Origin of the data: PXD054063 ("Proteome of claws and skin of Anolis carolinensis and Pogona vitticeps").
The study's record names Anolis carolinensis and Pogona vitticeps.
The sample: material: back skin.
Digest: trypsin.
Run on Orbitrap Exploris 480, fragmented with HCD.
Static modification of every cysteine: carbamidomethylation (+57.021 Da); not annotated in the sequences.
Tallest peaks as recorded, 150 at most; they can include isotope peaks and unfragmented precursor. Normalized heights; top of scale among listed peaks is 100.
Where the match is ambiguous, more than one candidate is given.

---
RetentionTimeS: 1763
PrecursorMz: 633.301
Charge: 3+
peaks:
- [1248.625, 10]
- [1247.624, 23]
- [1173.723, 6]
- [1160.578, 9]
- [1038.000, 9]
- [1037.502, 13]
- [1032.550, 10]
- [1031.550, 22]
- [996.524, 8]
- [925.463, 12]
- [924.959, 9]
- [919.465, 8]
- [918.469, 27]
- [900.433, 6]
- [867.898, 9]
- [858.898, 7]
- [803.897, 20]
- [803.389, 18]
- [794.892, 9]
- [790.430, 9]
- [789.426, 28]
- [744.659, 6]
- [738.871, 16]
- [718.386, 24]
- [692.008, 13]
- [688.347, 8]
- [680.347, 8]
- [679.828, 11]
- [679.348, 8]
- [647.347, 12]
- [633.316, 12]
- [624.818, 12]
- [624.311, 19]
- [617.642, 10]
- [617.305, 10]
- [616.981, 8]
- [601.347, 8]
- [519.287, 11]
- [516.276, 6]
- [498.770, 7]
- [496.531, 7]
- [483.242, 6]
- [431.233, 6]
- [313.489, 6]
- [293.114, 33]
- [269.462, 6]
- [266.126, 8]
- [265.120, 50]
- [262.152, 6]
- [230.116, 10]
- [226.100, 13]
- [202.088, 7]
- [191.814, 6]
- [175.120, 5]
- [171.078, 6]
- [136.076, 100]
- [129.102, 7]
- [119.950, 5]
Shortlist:
#1 YEETQSELEAAQKESR	0.99
Modifications: none | Elemental formula: C78H124N22O33 | Calculated monoisotopic mass: 1896.8701 Da | Matched intensity: 71% | Bonds covered: 14 of 15 | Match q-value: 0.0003 | Species: Pogona vitticeps | Residues the ladder does not order: K13-E14
Fragment annotation: 175.120 = y(1), 262.152 = y(2), 519.287 = y(4), 647.347 = y(5), 718.386 = y(6), 789.426 = y(7), 918.469 = y(8), 1031.550 = y(9), 516.276 = y(9) 2+, 1160.578 = y(10), 1247.624 = y(11), 624.311 = y(11) 2+, 688.347 = y(12) 2+, 738.871 = y(13) 2+, 803.389 = y(14) 2+, 867.898 = y(15) 2+, 293.114 = b(2), 679.348 = y(12)-H2O 2+, 679.828 = y(12)-NH3 2+, 794.892 = y(14)-NH3 2+, 858.898 = y(15)-H2O 2+, 265.120 = a(2), 230.116 = int TQ, 136.076 = Imm-Y, 266.126 = a(2) 13C, 624.818 = y(11) 2+ 13C, 790.430 = y(7) 13C, 803.897 = y(14) 2+ 13C, 919.465 = y(8) 13C, 1032.550 = y(9) 13C, 1248.625 = y(11) 13C